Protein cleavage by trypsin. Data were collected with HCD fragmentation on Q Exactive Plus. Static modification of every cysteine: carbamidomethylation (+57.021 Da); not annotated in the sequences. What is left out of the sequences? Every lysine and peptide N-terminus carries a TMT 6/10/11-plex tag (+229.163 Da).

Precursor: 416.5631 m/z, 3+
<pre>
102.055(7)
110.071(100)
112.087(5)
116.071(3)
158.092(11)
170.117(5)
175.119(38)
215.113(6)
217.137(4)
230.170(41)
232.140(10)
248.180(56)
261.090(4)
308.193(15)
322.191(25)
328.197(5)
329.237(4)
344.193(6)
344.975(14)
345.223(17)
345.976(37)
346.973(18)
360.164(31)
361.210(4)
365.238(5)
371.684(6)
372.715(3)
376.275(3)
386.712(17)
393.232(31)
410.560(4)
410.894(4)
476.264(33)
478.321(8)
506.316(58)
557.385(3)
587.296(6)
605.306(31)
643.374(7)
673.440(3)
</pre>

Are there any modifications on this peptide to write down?
None to report.

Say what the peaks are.
y1 +R 175.12
y2 +G 232.14
y3 +L 345.22
y4 +M 476.26
y5 +E 605.31
y6(2+) +H 371.68
b1 +Y 393.23
b2 +L 506.32
b3 +H 643.37
b3(2+) 322.19
b4(2+) +E 386.71
y1-NH3 158.09
y2-NH3 215.11
y3-NH3 328.20
y5-H2O 587.30
a1 365.24
a2 478.32
prec-H2O(3+) 410.56
internal EM 261.09
imm(E) 102.06
imm(H) 110.07
imm(R-NH3) 112.09
tag ion 230.17
prec-H2O(3+) 13C 410.89

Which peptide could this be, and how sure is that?
YLHEMLGR [0.99]

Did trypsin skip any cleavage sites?
No site was missed.

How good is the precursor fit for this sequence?
Calculation gives m/z 416.5638, hence an error of -1.6 ppm.

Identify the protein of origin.
3-hydroxyacyl-CoA dehydrogenase family protein (E8L03_13150, A0ABX6NGQ7), residues 251 to 258 (not unique: other genes encoding it, 1).

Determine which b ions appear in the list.
b1, b2, b3 and b4.